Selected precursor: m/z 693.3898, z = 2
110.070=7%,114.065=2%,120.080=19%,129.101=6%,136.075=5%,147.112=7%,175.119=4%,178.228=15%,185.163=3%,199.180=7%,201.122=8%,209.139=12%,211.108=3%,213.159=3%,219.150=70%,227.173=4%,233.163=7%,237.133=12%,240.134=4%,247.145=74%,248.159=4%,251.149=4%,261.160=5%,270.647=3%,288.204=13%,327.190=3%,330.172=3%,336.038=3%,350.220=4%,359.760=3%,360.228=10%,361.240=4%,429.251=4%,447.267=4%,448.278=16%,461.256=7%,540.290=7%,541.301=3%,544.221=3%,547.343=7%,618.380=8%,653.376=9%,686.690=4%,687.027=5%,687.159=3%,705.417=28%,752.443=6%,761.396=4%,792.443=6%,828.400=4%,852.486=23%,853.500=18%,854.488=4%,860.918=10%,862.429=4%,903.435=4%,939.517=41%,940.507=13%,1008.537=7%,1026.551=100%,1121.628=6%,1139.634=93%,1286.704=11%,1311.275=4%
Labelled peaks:
147.112: y1
248.159: y2
448.278: y4
547.343: y5
618.380: y6
705.417: y7
852.486: y8
939.517: y9
1026.551: y10
1139.634: y11
1286.704: y12
247.145: b2
360.228: b3
129.101: y1-H2O
461.256: y9-H2O++
1008.537: y10-H2O
1121.628: y11-H2O
429.251: b4-H2O
219.150: a2
201.122: int LS
233.163: int FL-CO
261.160: int FL
120.080: imm. F
Match: VFLSSFSAVSITK (firm, 99%)
PTMs: none
Chemical formula: C65H104N14O19
Theoretical neutral mass: 1384.7602 Da
Precursor mass error: +3.5 ppm
Share of listed intensity explained: 70%
Backbone bonds with an ion: 11 of 12
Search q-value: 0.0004
Observed mass: 1384.765 Da
Specificity: one end was not made by the enzyme

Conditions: The protease used was trypsin. The mass spectrometer used was Orbitrap Fusion Lumos, with HCD as the fragmentation method.